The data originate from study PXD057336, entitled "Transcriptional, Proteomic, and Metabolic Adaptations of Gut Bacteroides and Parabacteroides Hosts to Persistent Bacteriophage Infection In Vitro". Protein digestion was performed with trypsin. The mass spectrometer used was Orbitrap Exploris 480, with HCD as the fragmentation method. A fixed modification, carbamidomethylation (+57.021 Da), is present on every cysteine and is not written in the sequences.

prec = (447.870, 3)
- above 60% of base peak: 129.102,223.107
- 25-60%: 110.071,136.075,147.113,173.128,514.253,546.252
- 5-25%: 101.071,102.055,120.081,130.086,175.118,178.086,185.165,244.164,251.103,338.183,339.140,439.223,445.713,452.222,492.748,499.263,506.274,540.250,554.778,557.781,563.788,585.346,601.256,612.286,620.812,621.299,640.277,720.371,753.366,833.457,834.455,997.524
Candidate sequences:
#1 SYGGSHIVM[Oxidation]SCK (90%)
Formula: C55H88N16O19S2 | Calculated monoisotopic mass: 1340.5853 Da | Share of listed intensity explained: 61% | Bond coverage: 5 of 11
Fragment assignments:
147.11: y1
640.28: y5
753.37: y6
445.71: y7++
546.25: y10++
251.10: b2
129.10: y1-H2O
130.09: y1-NH3
514.25: y10-CH4SO++
223.11: a2
338.18: internal-SHI
339.14: internal-GGSH
110.07: H immonium
136.08: Y immonium